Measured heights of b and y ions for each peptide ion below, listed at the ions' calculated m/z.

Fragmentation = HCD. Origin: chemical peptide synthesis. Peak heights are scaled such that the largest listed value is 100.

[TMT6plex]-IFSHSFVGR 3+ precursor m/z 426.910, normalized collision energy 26
[175.119,7%] (y1)|[232.140,8%] (y2)|[331.209,23%] (y3)|[343.254,13%] (b1)|[351.688,11%] (y6 2+)|
[357.710,33%] (b4 2+)|[395.204,2%] (y7 2+)|[401.226,27%] (b5 2+)|[468.738,2%] (y8 2+)|[474.761,3%] (b6 2+)|
[478.277,47%] (y4)|[490.323,24%] (b2)|[524.295,1%] (b7 2+)|[552.806,2%] (b8 2+)|[565.309,100%] (y5)|
[577.355,72%] (b3)|[702.368,3%] (y6)|[714.414,2%] (b4)|[789.400,1%] (y7)|[936.469,1%] (y8)

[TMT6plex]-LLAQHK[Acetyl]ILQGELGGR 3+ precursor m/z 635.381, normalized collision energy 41
[175.119,9%] (y1)|[232.140,3%] (y2)|[289.162,9%] (y3)|[343.254,22%] (b1)|[396.750,17%] (b5 2+)|
[402.246,22%] (y4)|[456.338,32%] (b2)|[481.803,50%] (b6 2+)|[527.375,56%] (b3)|[531.289,4%] (y5)|
[538.345,9%] (b7 2+)|[588.310,33%] (y6)|[625.354,2%] (y11 2+)|[655.434,100%] (b4)|[716.369,29%] (y7)|
[792.493,33%] (b5)|[829.453,68%] (y8)|[942.537,53%] (y9)|[1112.642,22%] (y10)|[1249.701,3%] (y11)

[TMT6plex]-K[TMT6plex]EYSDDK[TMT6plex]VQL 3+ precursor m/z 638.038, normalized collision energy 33
[260.160,5%] (y2)|[294.218,9%] (b1 2+)|[358.739,34%] (b2 2+)|[440.271,26%] (b3 2+)|[483.787,16%] (b4 2+)|
[541.300,78%] (b5 2+)|[598.822,100%] (y8 2+)|[716.471,45%] (b2)|[777.443,12%] (b7 2+)|[826.977,16%] (b8 2+)|
[831.514,24%] (y5)|[946.541,9%] (y6)|[1033.573,9%] (y7)|[1196.636,12%] (y8)

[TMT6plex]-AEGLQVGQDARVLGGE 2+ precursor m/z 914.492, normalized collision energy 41
[148.060,6%] (y1)|[205.082,6%] (y2)|[262.103,7%] (y3)|[301.207,35%] (b1)|[375.187,5%] (y4)|
[430.250,37%] (b2)|[474.256,2%] (y5)|[487.271,39%] (b3)|[600.355,33%] (b4)|[630.357,5%] (y6)|
[677.867,8%] (b11 2+)|[701.394,100%] (y7)|[727.402,3%] (b12 2+)|[728.414,52%] (b5)|[816.421,4%] (y8)|
[827.482,16%] (b6)|[884.504,6%] (b7)|[1001.501,9%] (y10)|[1012.562,4%] (b8)|[1100.569,6%] (y11)|
[1127.589,9%] (b9)|[1198.627,2%] (b10)|[1228.628,3%] (y12)|[1341.712,2%] (y13)|[1398.734,8%] (y14)|
[1527.776,2%] (y15)

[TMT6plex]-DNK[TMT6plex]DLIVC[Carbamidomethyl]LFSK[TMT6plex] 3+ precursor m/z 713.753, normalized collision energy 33
[345.197,4%] (b1)|[376.276,34%] (y1)|[463.308,45%] (y2)|[466.266,100%] (b4 2+)|[522.808,70%] (b5 2+)|
[579.350,98%] (b6 2+)|[610.376,61%] (y3)|[628.884,54%] (b7 2+)|[708.900,64%] (b8 2+)|[723.460,34%] (y4)|
[765.442,30%] (b9 2+)|[838.976,14%] (b10 2+)|[882.492,5%] (b11 2+)|[883.491,51%] (y5)|[898.031,5%] (y11 2+)|
[931.525,4%] (b4)|[982.559,32%] (y6)|[1157.693,5%] (b6)|[1208.727,16%] (y8)

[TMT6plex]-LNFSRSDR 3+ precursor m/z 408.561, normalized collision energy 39
[175.119,100%] (y1)|[267.143,3%] (y4 2+)|[290.146,9%] (y2)|[310.659,5%] (y5 2+)|[343.254,59%] (b1)|
[377.178,42%] (y3)|[384.193,6%] (y6 2+)|[424.253,8%] (b5 2+)|[441.215,20%] (y7 2+)|[457.297,92%] (b2)|
[467.769,2%] (b6 2+)|[525.282,26%] (b7 2+)|[533.279,13%] (y4)|[691.398,4%] (b4)

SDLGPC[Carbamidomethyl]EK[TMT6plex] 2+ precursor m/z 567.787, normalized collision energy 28
[203.066,5%] (b2)|[316.150,6%] (b3)|[373.172,9%] (b4)|[376.276,21%] (y1)|[381.704,100%] (y4 2+)|
[410.215,65%] (y5 2+)|[466.757,42%] (y6 2+)|[505.318,18%] (y2)|[665.349,14%] (y3)|[762.402,32%] (y4)|
[819.423,24%] (y5)

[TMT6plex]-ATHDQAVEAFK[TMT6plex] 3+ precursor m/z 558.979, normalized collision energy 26
[262.176,3%] (y2 2+)|[270.161,2%] (b3 2+)|[327.674,9%] (b4 2+)|[376.276,18%] (y1)|[391.703,55%] (b5 2+)|
[402.255,1%] (b2)|[427.222,100%] (b6 2+)|[476.756,37%] (b7 2+)|[523.344,32%] (y2)|[539.314,5%] (b3)|
[541.277,35%] (b8 2+)|[576.796,20%] (b9 2+)|[594.381,37%] (y3)|[650.330,2%] (b10 2+)|[654.341,10%] (b4)|
[723.424,53%] (y4)|[782.399,3%] (b5)|[822.492,18%] (y5)|[853.437,5%] (b6)|[893.529,8%] (y6)|
[952.505,2%] (b7)

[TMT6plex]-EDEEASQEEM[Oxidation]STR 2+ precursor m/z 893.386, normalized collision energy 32
[175.119,25%] (y1)|[359.213,25%] (b1)|[474.240,100%] (b2)|[603.282,25%] (b3)|[732.325,50%] (b4)|
[803.362,50%] (b5)|[1018.453,25%] (b7)|[1147.495,50%] (b8)|[1276.538,50%] (b9)

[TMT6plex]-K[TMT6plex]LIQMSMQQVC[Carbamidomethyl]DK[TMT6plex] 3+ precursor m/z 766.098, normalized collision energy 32
[350.760,12%] (b2 2+)|[376.276,100%] (y1)|[407.302,25%] (b3 2+)|[471.331,50%] (b4 2+)|[491.303,25%] (y2)|
[536.851,38%] (b5 2+)|[580.367,62%] (b6 2+)|[645.888,25%] (b7 2+)|[651.333,75%] (y3)|[709.917,75%] (b8 2+)|
[750.402,50%] (y4)|[773.946,50%] (b9 2+)|[823.480,25%] (b10 2+)|[878.460,38%] (y5)|[961.009,12%] (b12 2+)|
[1006.519,12%] (y6)

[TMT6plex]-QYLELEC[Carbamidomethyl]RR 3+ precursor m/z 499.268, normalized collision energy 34
[166.114,3%] (y2 2+)|[175.119,33%] (y1)|[246.129,93%] (y3 2+)|[310.650,3%] (y4 2+)|[331.220,1%] (y2)|
[358.229,36%] (b1)|[367.192,100%] (y5 2+)|[431.714,4%] (y6 2+)|[488.256,5%] (y7 2+)|[491.251,7%] (y3)|
[521.292,75%] (b2)|[569.787,15%] (y8 2+)|[620.293,4%] (y4)|[634.376,34%] (b3)|[661.342,19%] (b8 2+)|
[733.377,2%] (y5)|[763.419,62%] (b4)|[876.503,9%] (b5)|[1005.545,13%] (b6)|[1165.576,1%] (b7)

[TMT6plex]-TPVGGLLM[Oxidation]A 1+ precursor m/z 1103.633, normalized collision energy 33
[237.090,12%] (y2)|[331.218,100%] (b1)|[350.174,8%] (y3)|[428.271,3%] (b2)|[527.339,57%] (b3)|
[577.301,4%] (y6)|[584.361,27%] (b4)|[641.382,44%] (b5)|[676.370,1%] (y7)|[754.466,88%] (b6)|
[773.423,45%] (y8)|[867.550,83%] (b7)|[1014.586,13%] (b8)